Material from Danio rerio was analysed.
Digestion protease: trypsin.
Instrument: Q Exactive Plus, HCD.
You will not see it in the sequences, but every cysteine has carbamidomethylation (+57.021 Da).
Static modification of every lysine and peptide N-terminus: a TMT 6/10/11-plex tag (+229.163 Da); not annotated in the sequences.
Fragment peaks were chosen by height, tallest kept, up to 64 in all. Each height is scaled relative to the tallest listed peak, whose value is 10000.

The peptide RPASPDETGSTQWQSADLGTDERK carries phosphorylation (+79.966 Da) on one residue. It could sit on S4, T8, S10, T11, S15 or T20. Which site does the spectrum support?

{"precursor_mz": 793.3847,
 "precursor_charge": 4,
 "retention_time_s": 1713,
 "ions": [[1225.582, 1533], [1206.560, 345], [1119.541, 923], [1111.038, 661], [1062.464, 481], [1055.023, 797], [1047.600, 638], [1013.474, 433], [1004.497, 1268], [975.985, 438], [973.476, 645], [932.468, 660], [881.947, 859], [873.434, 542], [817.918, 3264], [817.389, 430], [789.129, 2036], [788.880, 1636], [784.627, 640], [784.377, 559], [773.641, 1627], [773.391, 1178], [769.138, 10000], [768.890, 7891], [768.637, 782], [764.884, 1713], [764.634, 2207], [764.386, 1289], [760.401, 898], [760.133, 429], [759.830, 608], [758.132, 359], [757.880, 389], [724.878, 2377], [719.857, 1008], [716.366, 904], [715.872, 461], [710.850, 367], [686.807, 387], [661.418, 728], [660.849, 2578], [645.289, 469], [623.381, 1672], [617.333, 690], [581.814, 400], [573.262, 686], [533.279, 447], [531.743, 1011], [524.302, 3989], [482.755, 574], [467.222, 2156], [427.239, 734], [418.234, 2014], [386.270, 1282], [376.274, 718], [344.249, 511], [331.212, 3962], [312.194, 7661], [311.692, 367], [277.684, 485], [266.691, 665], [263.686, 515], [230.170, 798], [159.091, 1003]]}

The modification is placed on S4, which gives RPAS(ph)PDETGSTQWQSADLGTDERK. b6^2 at 467.222, b7^2 at 531.743 and y20^2 at 1225.582 can be matched with the modification on S4, but not with it on T8. Checked against b6^2 at 467.222, y16^2 at 1004.497 and y20^2 at 1225.582: S4 fits, no fit for S10. Localization to S4 is in line with b6^2 at 467.222, y16^2 at 1004.497 and y20^2 at 1225.582; localization to T11 is not.

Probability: 99%
Peak labels:
m/z 769.138: parent-98^4 13C
m/z 768.890: parent-98^4
m/z 312.194: b4-98^2
m/z 524.302: y7^2
m/z 331.212: y3^2
m/z 817.918: y12^2
m/z 660.849: y10^2
m/z 724.878: y11^2
m/z 467.222: b6^2
m/z 789.129: parent-17^4
m/z 418.234: b6-98^2
m/z 623.381: b4-98
m/z 788.880: parent-18^4
m/z 1225.582: y20^2
m/z 386.270: b1
m/z 1004.497: y16^2
m/z 531.743: b7^2
m/z 719.857: b12-98^2
m/z 159.091: Imm-W
m/z 1119.541: y18^2
m/z 716.366: y11-17^2
m/z 881.947: y13^2
m/z 230.170: cleaved tag
m/z 1055.023: y17^2
m/z 661.418: y3
m/z 376.274: y1
m/z 617.333: y9^2
m/z 573.262: b8-18^2
m/z 266.691: y2^2
m/z 1111.038: y18-17^2
m/z 932.468: y14^2
m/z 1047.600: y7
m/z 482.755: b7-98^2
m/z 873.434: y13-17^2
m/z 277.684: b3^2
m/z 645.289: b10-18^2
m/z 715.872: y11-18^2
m/z 533.279: b8-98^2
m/z 975.985: y15^2
m/z 1013.474: b17-98^2
m/z 817.389: y20^3
m/z 581.814: y8^2
m/z 1206.560: b21-98^2